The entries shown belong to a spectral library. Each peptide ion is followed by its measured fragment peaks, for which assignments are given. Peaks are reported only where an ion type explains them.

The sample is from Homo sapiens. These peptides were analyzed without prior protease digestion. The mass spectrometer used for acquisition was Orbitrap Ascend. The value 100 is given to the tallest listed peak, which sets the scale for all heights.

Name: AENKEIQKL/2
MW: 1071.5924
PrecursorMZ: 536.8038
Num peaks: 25
173.092 13 a2+
201.087 7 b2+
243.170 1 y2-NH3+
260.197 10 y2+
315.130 2 b3+
370.245 2 y3-H2O+
371.228 2 y3-NH3+
388.255 2 y3+
428.250 2 y7-NH3++
443.224 2 b4+
485.272 4 internal NKEI
501.339 3 y4+
527.799 2 precursor-H2O++
554.256 2 b5-H2O+
572.267 6 b5+
630.383 5 y5+
685.351 9 b6+
758.477 4 y6+
795.398 2 b7-H2O+
796.385 3 b7-NH3+
813.410 13 b7+
941.505 4 b8+
983.553 4 y8-H2O+
1001.560 3 y8+
1072.599 100 precursor+
P(correct): 0.99

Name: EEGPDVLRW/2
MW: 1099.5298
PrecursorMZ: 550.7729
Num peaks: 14
205.097 8 y1+
231.098 18 a2+
241.082 19 b2-H2O+
270.108 28 internal GPD
361.199 34 y2+
421.730 16 y7++
474.283 67 y3+
510.182 25 b5-H2O+
573.351 42 y4+
688.378 44 y5+
785.430 76 y6+
824.442 9 y7-H2O+
842.452 100 y7+
878.438 12 b8-H2O+
P(correct): 0.99

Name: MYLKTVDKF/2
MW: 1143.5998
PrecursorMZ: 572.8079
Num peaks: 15
120.081 5 imm F
136.076 100 imm Y
166.087 3 y1+
267.116 16 a2+
277.155 7 y2-NH3+
294.181 5 y2+
295.111 7 b2+
408.192 5 b3+
507.290 4 y8++
609.324 5 y5+
720.387 4 y6-NH3+
737.417 6 y6+
850.503 13 y7+
851.435 6 b7+
1013.568 4 y8+
P(correct): 0.99

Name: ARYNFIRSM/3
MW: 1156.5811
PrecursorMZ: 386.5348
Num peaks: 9
120.081 100 imm F
136.076 72 imm Y
211.119 17 b2-NH3+
228.146 8 b2+
393.192 52 y3+
505.253 28 b4+
506.278 39 y4+
624.329 12 a5+
652.321 11 b5+
P(correct): 0.99